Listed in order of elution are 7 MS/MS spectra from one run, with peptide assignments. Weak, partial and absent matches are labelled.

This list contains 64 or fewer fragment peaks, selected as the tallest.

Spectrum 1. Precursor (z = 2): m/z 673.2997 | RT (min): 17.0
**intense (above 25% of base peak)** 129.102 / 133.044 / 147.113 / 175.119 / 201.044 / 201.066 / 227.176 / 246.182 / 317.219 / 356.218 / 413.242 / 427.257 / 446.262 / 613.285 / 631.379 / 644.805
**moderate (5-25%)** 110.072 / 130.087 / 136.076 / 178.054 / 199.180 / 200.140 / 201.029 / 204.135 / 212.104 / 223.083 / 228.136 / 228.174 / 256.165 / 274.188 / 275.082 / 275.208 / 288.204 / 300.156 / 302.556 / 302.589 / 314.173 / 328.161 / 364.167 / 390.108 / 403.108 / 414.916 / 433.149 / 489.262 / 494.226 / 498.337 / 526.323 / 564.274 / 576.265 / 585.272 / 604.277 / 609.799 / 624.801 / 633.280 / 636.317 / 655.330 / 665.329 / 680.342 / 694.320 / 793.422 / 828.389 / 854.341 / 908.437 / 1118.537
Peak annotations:
129.102,y1-H2O+
130.087,y1-NH3+
133.044,a1+
136.076,imm Y
147.113,y1+
204.135,y2+
275.082,b2+
364.167,y3+
390.108,b3+
564.274,y5+
665.329,y6+
828.389,y7+
Top hit: C(cam)NDKYTSLC(cam)GK
Match confidence: 0.90
Other contenders: none found
Mods: carbamidomethylation on C1 and carbamidomethylation on C9
Theoretical neutral mass: 1344.5802 Da
Precursor error: +3.4 ppm
Bond coverage: 8 of 10

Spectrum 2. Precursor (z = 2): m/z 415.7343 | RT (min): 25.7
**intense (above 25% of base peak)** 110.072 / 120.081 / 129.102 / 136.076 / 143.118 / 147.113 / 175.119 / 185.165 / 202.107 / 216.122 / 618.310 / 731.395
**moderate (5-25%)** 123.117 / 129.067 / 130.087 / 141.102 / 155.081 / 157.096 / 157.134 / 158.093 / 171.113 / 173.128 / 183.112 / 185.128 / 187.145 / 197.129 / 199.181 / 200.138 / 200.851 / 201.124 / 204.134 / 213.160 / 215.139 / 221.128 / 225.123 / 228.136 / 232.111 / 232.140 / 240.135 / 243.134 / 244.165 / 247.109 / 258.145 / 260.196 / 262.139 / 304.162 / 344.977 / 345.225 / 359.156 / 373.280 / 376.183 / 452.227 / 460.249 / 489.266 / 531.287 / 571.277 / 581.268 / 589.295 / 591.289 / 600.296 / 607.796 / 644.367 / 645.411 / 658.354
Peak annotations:
129.102,y1-H2O+
130.087,y1-NH3+
147.113,y1+
185.165,a2+
213.160,b2+
262.139,y2+
359.156,y3-NH3+
376.183,y3+
489.266,y4+
600.296,y5-H2O+
618.310,y5+
731.395,y6+
Top hit: VLELNDK
Match confidence: 0.98
Other contenders: none found
Mods: none
Theoretical neutral mass: 829.4545 Da
Precursor error: -0.6 ppm
Bond coverage: 6 of 6
Organism: Tenebrio molitor

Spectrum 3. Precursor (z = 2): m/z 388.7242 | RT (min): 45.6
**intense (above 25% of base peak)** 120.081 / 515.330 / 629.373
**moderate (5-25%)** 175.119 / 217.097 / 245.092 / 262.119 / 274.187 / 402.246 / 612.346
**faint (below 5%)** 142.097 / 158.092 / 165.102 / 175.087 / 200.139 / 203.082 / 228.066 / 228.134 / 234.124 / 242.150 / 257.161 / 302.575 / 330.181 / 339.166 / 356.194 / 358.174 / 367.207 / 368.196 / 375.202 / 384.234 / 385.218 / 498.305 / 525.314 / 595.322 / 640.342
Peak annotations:
120.081,imm F
158.092,y1-NH3+
175.119,y1+
228.134,internal-LGG
234.124,a2+
245.092,b2-NH3+
262.119,b2+
358.174,b3-NH3+
375.202,b3+
384.234,y4-H2O+
385.218,y4-NH3+
402.246,y4+
498.305,y5-NH3+
515.330,y5+
Top hit: NFILGGR
Match confidence: 0.35
Other contenders: anything else (prob. 0.65)

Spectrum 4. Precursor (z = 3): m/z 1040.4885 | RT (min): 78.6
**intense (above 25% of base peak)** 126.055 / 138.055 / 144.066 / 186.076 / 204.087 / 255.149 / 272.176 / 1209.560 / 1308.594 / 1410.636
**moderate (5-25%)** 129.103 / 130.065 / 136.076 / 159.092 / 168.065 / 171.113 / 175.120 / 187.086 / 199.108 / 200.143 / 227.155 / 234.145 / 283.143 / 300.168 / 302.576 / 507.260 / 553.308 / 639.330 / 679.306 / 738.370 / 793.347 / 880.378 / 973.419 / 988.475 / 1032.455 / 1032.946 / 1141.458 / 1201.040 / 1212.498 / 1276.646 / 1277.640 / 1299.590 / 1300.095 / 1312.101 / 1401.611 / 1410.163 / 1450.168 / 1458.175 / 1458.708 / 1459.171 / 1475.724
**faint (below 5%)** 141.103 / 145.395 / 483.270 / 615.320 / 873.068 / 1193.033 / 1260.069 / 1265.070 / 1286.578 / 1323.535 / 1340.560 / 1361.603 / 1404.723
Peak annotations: no assignments
Top hit: no confident match

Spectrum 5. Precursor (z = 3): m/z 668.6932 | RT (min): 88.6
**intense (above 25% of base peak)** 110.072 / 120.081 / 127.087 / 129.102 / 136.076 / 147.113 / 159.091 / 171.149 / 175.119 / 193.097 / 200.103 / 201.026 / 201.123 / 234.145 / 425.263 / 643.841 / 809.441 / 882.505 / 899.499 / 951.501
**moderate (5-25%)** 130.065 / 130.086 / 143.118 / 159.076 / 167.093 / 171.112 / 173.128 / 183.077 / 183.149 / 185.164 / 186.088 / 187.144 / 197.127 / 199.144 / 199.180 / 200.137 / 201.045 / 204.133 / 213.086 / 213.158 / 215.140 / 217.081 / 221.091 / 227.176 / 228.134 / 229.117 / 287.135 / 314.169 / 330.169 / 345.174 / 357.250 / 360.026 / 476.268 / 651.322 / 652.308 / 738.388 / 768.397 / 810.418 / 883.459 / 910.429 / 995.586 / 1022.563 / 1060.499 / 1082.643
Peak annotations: no assignments
Top hit: unknown

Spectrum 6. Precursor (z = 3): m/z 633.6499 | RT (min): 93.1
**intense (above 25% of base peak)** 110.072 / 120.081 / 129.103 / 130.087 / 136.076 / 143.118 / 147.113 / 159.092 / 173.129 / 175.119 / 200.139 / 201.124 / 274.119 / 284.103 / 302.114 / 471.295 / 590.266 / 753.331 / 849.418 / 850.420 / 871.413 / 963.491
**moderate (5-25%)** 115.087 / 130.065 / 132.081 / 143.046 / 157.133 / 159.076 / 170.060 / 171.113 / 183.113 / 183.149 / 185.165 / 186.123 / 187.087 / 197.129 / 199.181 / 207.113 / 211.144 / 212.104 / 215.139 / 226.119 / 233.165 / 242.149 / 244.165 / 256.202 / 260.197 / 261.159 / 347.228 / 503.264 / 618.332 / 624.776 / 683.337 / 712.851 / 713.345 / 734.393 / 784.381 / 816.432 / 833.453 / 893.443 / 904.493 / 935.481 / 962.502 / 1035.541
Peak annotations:
120.081,imm F
129.103,y1-H2O+
130.087,y1-NH3+
147.113,y1+
173.129,a2+
183.113,b2-H2O+
201.124,b2+
260.197,y2+
471.295,y4+
816.432,y7-NH3+
833.453,y7+
904.493,y8+
1035.541,y9+
Top hit: ISSFDADKMATNFPNLK
Match confidence: 0.99
Other contenders: none found
Mods: none
Theoretical neutral mass: 1897.9244 Da
Precursor error: +1.8 ppm
Bond coverage: 7 of 16

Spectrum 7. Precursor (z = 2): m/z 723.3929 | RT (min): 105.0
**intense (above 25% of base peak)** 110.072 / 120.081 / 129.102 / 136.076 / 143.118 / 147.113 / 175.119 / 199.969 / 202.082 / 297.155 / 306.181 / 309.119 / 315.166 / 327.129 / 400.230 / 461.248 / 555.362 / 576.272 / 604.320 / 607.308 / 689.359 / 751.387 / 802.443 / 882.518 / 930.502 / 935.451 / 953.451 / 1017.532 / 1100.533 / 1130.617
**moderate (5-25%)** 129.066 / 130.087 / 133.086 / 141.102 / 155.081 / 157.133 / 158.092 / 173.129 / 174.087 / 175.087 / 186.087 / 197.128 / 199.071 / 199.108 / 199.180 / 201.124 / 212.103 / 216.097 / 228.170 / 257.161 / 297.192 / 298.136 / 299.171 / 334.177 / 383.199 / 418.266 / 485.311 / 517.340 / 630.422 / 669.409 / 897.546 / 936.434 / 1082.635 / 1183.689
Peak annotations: no assignments
Top hit: no peptide assigned

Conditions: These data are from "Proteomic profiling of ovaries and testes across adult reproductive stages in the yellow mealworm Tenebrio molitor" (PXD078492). The sample under study is from Tenebrio molitor. Gonad proteins digested to peptides; EASY-nLC 1200 with C18 trap and 15 cm analytical column, 120-min gradient, Q Exactive HF, data-dependent acquisition. The sample: material: ovary; time: 1 days post-eclosion. Protein cleavage by trypsin. Acquisition details: instrument Q Exactive HF, fragmentation HCD.